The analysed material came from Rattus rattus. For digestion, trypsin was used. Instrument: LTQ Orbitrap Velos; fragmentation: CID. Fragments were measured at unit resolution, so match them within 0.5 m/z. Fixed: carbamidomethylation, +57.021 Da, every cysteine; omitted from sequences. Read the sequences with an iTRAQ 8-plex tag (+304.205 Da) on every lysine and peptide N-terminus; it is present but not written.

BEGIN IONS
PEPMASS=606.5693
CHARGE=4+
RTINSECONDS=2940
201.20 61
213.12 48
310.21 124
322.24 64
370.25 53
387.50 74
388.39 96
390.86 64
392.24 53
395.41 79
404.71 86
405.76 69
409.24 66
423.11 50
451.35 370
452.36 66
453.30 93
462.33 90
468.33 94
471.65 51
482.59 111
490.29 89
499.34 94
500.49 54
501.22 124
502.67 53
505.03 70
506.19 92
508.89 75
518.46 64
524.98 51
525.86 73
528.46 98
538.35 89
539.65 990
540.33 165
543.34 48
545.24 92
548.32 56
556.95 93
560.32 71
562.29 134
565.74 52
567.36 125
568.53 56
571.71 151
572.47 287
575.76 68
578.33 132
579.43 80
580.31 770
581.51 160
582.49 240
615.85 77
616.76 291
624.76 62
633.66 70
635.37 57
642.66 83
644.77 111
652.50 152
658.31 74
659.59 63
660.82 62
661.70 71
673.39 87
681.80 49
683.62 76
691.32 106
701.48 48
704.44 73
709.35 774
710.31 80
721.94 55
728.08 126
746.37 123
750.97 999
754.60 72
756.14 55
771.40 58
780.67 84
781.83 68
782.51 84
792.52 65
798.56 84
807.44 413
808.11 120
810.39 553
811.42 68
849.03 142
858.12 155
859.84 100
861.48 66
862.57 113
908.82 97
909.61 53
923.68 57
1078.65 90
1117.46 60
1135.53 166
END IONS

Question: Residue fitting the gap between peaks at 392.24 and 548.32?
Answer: The residue mass of arginine (R) is 156.10, which matches the gap of 156.08.

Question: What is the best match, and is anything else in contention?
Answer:
  SRLFVGNLPPDITEEEM[Oxidation]R 99%

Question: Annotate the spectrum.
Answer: 322.24 is y2; 392.24 is b1; 404.71 is b4^2; 451.35 is y3; 452.36 is y3 M+1; 462.33 is y7^2; 539.65 is b7^2; 548.32 is b2; 562.29 is y4-H2O; 580.31 is y4; 616.76 is y10^2; 673.39 is y11^2; 691.32 is y5-H2O; 709.35 is y5; 710.31 is y5 M+1; 750.97 is b11^2; 798.56 is b12-H2O^2; 807.44 is b12^2; 810.39 is y6; 811.42 is y6 M+1; 849.03 is b13-H2O^2; 858.12 is b13^2; 1078.65 is b7; 1135.53 is y9

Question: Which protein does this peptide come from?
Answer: Non-POU domain-containing octamer-binding protein (Nono, Q5FVM4, Rattus norvegicus), residues 79 to 96.

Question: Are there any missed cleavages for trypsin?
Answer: Number missed: 1, directly after R2.

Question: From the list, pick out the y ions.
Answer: y2, y3, y4, y5, y6, y7, y9, y10 and y11.

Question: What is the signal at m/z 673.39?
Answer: m/z 673.39 is assigned as y11^2, that is, the last 11 residues (LPPDITEEEMR), charge 2+.